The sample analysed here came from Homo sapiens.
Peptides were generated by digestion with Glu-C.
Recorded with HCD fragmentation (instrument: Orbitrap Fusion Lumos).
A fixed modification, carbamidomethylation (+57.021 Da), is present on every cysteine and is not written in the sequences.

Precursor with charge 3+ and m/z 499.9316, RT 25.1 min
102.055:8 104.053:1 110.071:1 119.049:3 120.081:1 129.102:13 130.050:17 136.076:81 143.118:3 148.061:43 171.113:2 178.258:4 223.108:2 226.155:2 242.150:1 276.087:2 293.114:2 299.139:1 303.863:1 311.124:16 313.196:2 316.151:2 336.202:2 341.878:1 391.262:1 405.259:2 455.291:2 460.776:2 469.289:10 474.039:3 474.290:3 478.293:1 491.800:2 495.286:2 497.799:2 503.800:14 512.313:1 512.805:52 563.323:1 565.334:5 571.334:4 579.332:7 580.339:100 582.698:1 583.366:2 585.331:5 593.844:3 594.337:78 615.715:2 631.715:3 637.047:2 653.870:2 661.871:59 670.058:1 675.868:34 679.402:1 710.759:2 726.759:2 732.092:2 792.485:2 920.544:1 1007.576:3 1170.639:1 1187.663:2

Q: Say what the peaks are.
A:
102.06	E immonium
130.05	y1-H2O
136.08	Y immonium
148.06	y1
242.15	b2
293.11	y2-H2O
311.12	y2
313.20	b5(2+)
405.26	b7(2+)
460.78	b8-NH3(2+)
469.29	b4
503.80	b9-H2O(2+)
512.81	b9(2+)
585.33	b10-H2O(2+)
594.34	b10(2+)
675.87	b11(2+)
679.40	b6-NH3
792.49	b7-NH3
920.54	b8-NH3
1007.58	b9-NH3
1170.64	b10-NH3
1187.66	b10

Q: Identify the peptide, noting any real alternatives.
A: LQRARALQSYYE
Probability: 99%

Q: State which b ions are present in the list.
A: b2, b4, b5, b7, b9, b10 and b11.

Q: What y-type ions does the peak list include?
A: y1 and y2.